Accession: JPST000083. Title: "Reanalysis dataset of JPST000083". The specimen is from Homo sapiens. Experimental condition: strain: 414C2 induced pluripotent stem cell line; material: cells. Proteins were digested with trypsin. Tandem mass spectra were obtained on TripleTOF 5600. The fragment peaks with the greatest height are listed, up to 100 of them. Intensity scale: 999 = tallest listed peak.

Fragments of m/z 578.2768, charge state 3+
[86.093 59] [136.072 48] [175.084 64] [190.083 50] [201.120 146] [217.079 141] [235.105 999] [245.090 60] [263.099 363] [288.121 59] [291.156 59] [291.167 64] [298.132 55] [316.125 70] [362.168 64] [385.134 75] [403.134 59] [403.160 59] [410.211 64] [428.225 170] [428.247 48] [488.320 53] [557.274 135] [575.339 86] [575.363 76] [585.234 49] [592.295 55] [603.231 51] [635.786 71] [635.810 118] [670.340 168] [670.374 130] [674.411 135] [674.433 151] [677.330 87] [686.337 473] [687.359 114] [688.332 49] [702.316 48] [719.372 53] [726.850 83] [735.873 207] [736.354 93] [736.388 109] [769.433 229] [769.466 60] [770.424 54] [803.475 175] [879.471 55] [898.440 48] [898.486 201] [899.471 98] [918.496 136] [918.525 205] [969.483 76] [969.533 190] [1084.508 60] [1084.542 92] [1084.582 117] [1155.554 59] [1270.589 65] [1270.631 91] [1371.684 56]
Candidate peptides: {"DFVTDADAEVLEHSGK": "confident"}
Modifications: none | Calculated mass: 1731.7952 Da | Share of listed intensity explained: 40% | Bond coverage: 11 of 15 | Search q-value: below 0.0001 | Source protein: Transcriptional regulator ATRX (ATRX, P46100) | Location: 2004-2019 | Species: Homo sapiens | Order not shown by the fragments: D1-F2, A8-E9, S14-K16
Ions assigned: a2 = 235.105; b2-H2O = 245.090; b2 = 263.099; int. TDA = 288.121; y3 = 291.167; b3 = 362.168; y4-H2O = 410.211; y4 = 428.225; y5 = 557.274; y12++ = 635.810; y6 = 670.340; y13-H2O++ = 677.330; y14-H2O++ = 726.850; y7 = 769.433; y9 = 969.483; y10 = 1084.542; y11 = 1155.554; y12 = 1270.589